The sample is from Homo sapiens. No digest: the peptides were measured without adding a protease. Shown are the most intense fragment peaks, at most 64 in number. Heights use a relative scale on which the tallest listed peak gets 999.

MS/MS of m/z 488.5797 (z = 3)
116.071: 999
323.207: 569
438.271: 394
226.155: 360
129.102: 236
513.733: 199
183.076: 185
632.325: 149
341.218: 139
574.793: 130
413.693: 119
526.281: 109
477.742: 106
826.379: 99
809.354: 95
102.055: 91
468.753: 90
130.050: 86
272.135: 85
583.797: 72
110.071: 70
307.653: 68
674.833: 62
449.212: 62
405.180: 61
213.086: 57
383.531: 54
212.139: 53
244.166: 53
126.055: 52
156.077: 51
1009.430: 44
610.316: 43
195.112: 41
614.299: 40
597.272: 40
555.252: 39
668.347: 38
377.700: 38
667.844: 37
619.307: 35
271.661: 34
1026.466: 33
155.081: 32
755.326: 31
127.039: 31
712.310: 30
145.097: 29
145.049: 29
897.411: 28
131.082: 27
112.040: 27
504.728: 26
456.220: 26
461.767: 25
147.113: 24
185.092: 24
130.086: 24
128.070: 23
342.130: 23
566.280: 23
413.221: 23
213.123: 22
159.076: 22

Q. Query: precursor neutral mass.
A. 1462.717 Da, calculated as (m/z − 1.00728) × 3.

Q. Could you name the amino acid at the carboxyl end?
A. Proline [P].

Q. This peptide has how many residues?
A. It contains 13 residues.

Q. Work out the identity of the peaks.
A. y1 116.071 | y3-H2O 323.207 | y4 438.271 | y2-H2O 226.155 | b9++ 513.733 | b2-H2O 183.076 | y11++ 632.325 | y3 341.218 | y10-H2O++ 574.793 | y9++ 526.281 | a1 102.055 | b1 130.050 | int RD 272.135 | y10++ 583.797 | b12++ 674.833 | int PD 213.086 | y2 244.166 | b9-NH3 1009.430 | int PP 195.112 | int PDEGR 555.252 | y12++ 13C 668.347 | y12++ 667.844 | b9 1026.466 | b7 755.326 | b9-H2O++ 504.728 | b8++ 456.220 | y8++ 461.767 | int PD-CO 185.092 | int PDE 342.130

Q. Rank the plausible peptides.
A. (ac)-SAPDEGRRDPPKP
Reliability: 0.99

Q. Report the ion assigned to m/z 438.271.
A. m/z 438.271 represents y4, namely the last 4 residues (PPKP), charge 1+.

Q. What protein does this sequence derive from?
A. Perilipin-4 (PLIN4, Q96Q06), residues 2 to 14.

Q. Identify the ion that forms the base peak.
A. At m/z 116.071: y1, corresponding to the last residue (P), charge 1+.